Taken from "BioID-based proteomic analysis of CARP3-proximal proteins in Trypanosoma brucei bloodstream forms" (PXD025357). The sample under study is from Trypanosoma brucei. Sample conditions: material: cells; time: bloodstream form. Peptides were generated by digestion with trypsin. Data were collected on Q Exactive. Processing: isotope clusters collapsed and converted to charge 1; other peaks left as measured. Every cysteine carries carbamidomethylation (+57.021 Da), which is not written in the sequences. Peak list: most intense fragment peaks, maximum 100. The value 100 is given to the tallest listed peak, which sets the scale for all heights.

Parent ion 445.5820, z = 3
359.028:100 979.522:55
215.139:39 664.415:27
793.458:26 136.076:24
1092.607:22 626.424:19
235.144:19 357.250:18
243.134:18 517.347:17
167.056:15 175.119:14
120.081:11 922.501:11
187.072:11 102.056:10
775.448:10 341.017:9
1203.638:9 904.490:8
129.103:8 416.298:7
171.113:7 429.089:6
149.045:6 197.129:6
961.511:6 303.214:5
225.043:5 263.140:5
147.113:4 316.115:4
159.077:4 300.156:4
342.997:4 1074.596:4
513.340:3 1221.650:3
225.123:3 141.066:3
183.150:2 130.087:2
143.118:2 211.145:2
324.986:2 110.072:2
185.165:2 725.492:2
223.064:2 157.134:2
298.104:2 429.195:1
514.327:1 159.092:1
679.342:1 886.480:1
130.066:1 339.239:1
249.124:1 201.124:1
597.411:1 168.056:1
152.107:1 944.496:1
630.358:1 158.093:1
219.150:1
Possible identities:
1) LELGEEFTLKR, high, 99%
Mass error: +0.0 ppm; Matched intensity: 54%; Bond coverage: 10 of 10; Species: Trypanosoma brucei; Residues the ladder does not order: none
Ion assignments: 102.056 Imm-E, 120.081 Imm-F, 143.118 int. LG-28, 158.093 y1-17, 159.077 int. GE-28, 171.113 int. LG, 175.119 y1, 187.072 int. GE, 215.139 a2, 225.123 b2-18, 243.134 b2, 249.124 int. FT, 298.104 int. GEE-18, 300.156 int. ELG, 303.214 y2, 316.115 int. GEE, 416.298 y3, 517.347 y4, 664.415 y5, 775.448 y6-18, 793.458 y6, 904.490 y7-18, 922.501 y7, 961.511 y8-18, 979.522 y8, 1074.596 y9-18, 1092.607 y9, 1203.638 y10-18, 1221.650 y10